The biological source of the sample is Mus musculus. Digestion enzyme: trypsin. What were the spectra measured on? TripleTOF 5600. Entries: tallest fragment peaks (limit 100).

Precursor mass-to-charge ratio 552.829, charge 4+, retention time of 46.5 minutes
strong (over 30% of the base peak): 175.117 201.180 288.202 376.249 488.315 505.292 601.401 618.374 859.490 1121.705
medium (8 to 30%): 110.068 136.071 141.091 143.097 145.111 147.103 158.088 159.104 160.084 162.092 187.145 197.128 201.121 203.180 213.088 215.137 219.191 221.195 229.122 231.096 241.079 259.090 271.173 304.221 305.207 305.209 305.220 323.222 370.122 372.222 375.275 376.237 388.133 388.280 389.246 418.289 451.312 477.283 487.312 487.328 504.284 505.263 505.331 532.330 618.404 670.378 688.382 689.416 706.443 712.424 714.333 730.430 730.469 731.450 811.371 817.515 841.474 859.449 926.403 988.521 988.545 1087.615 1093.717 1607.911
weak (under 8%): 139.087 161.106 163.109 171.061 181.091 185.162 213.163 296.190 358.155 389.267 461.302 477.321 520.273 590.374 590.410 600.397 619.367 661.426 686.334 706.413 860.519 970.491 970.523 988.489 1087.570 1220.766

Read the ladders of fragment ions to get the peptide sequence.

The neutral mass calculated from the precursor m/z 552.829 and charge 4+ is 2207.287 Da.

The y series goes from the C-terminus, and its starting value is water plus a proton (19.018):
y1 175.117: +156.099 = R
y2 288.202: +113.085 = L/I
y3 389.246: +101.044 = T
y4 488.315: +99.069 = V
y5 601.401: +113.086 = L/I
y7 859.490: +258.089 = a gap consistent with E + E
y8 988.521: +129.031 = E
Remainder from the last y ion to MH+: 1219.77 = an unassigned stretch

Beginning at a proton (1.007), read the b ions from the N-terminus:
b1 376.249: +375.242 = A with the terminal +304.21
b2 505.292: +129.043 = E
b3 618.374: +113.082 = L/I
b4 689.416: +71.042 = A
b5 1121.705: +432.289 = K(+304.21)
b6 1220.766: +99.061 = V
b 1607.911: +387.145 = an unassigned stretch

So far the sequence reads (itraq8)-AELAK(itraq8)VE<258.089>LVTLR, with masses in place of the unread parts. Leu and Ile weigh the same, so both are written L.

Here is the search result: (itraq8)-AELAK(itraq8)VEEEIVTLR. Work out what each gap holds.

The gap of 258.089 is EE, calculated 258.085.
Its calculated mass is 2207.299 Da, and the precursor gives 2207.287.

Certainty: secure
Assigned peaks: 175.117 = y1+; 271.173 = y2-NH3+; 288.202 = y2+; 370.122 = internal EEE-H2O; 372.222 = y3-NH3+; 376.249 = b1+; 388.133 = internal EEE; 389.246 = y3+; 488.315 = y4+; 505.292 = b2+; 590.374 = a3+; 601.401 = y5+; 618.374 = b3+; 689.416 = b4+; 712.424 = y6-H2O+; 841.474 = y7-H2O+; 859.490 = y7+; 970.523 = y8-H2O+; 988.521 = y8+; 1087.615 = y9+; 1093.717 = a5+; 1121.705 = b5+; 1220.766 = b6+; 1607.911 = b9+